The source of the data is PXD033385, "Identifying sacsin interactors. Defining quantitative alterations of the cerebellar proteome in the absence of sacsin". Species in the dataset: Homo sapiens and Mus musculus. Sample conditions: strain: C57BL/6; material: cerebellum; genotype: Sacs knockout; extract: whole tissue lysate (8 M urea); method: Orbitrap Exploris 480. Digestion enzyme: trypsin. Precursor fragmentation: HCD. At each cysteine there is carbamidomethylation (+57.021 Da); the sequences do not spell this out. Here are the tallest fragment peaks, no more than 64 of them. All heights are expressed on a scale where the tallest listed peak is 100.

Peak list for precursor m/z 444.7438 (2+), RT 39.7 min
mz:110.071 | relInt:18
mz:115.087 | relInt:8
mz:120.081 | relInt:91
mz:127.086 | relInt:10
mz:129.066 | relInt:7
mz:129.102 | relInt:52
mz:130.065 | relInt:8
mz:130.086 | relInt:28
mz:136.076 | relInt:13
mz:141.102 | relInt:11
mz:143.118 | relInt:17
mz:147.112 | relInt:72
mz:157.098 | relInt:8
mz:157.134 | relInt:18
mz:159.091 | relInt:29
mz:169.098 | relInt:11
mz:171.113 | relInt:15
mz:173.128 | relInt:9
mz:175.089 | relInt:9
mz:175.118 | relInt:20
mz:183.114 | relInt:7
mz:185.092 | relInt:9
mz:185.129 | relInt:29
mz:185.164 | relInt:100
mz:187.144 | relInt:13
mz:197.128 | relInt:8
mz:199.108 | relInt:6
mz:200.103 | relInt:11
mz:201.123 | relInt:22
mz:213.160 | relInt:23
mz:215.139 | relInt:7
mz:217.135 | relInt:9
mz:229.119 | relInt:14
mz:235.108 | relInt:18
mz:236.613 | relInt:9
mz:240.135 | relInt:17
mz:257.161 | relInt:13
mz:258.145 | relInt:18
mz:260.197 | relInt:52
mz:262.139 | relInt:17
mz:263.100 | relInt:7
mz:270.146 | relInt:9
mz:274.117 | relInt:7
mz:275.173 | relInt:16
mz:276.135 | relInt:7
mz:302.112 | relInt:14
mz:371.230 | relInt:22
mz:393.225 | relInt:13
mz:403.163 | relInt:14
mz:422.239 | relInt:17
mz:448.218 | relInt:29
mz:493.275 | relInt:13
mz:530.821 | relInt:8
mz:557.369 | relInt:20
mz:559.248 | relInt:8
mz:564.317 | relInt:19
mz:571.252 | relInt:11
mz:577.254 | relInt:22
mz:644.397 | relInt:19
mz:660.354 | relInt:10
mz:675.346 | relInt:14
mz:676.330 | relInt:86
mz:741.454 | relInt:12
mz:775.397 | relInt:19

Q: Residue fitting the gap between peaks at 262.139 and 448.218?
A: The observed gap, 186.079, agrees with the residue mass of tryptophan (W), 186.079.

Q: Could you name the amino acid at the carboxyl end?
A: Lysine, symbol K.

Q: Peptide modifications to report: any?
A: Nope.

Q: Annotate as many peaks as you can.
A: 129.102 y_1-H2O, 130.086 y_1-NH3, 147.112 y_1, 159.091 W immonium, 185.164 a_2, 213.160 b_2, 262.139 y_2, 448.218 y_3, 559.248 y_4-H2O, 676.330 y_5, 775.397 y_6

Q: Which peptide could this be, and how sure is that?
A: LVVEWDK
Probability: 99%

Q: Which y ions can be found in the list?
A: y1, y2, y3, y5 and y6.

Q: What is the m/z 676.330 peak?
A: m/z: 676.330 | Ion: y_5 | Description: the last 5 residues (VEWDK), charge 1+

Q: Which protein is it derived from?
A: Ubiquitin carboxyl-terminal hydrolase 31 (USP31, Q70CQ4, Homo sapiens), residues 556 to 562 (shared; other genes: 1).

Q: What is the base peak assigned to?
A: The signal at m/z 185.164 corresponds to a_2, namely the first 2 residues (LV), charge 1+, minus CO.